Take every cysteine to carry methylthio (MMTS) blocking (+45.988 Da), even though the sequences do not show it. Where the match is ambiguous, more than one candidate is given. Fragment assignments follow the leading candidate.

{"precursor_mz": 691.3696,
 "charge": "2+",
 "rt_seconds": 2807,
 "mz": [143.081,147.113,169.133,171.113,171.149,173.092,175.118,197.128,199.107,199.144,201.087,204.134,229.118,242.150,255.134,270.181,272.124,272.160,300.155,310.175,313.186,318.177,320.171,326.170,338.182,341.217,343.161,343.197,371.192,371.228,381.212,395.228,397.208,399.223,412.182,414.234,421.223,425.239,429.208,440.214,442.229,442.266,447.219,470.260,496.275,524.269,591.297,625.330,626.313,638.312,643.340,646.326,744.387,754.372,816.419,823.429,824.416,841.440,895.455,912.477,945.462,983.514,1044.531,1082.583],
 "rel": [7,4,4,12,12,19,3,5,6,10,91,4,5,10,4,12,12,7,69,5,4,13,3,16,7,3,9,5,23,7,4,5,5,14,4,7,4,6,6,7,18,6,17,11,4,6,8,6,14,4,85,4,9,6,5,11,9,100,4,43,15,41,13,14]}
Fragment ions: 143.081 is internal-AA, 147.113 is y1, 169.133 is internal-PV-CO, 171.113 is internal-VA, 171.149 is internal-VV-CO, 173.092 is a2, 197.128 is internal-PV, 199.107 is internal-PT, 199.144 is internal-VV, 201.087 is b2, 204.134 is y2, 229.118 is internal-EV, 242.150 is internal-VAA, 270.181 is internal-VVA, 272.160 is a3, 300.155 is b3, 318.177 is y3, 326.170 is internal-PVE, 341.217 is internal-VVAA, 343.161 is internal-VEN, 371.228 is a4, 381.212 is b4-H2O, 395.228 is internal-PTPV, 399.223 is b4, 421.223 is y8^2, 429.208 is y4-H2O, 440.214 is internal-PVEN, 442.266 is a5, 447.219 is y4, 470.260 is b5, 524.269 is internal-PTPVE, 625.330 is y6-H2O, 626.313 is y6-NH3, 638.312 is internal-PTPVEN, 643.340 is y6, 744.387 is y7, 823.429 is y8-H2O, 824.416 is y8-NH3, 841.440 is y8, 895.455 is y9-NH3, 912.477 is y9, 983.514 is y10, 1082.583 is y11
Proposed sequence: AEVVAAPTPVENGK (0.99)
Monoisotopic mass: 1380.7249 Da
Precursor error: -0.2 ppm
Matched intensity: 82%
Bond coverage: 11 of 13
From protein: Nucleolar protein 56 (AXG93_2415s1090, A0A176VUP9)
Residues: 542-555
Taxon: Marchantia polymorpha
Measured neutral mass: 1380.725 Da
Specificity: one end was not made by the enzyme

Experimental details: Sample organism: Marchantia polymorpha. Cleaved with trypsin. Instrument used: Orbitrap Exploris 480. Fragmentation used: HCD.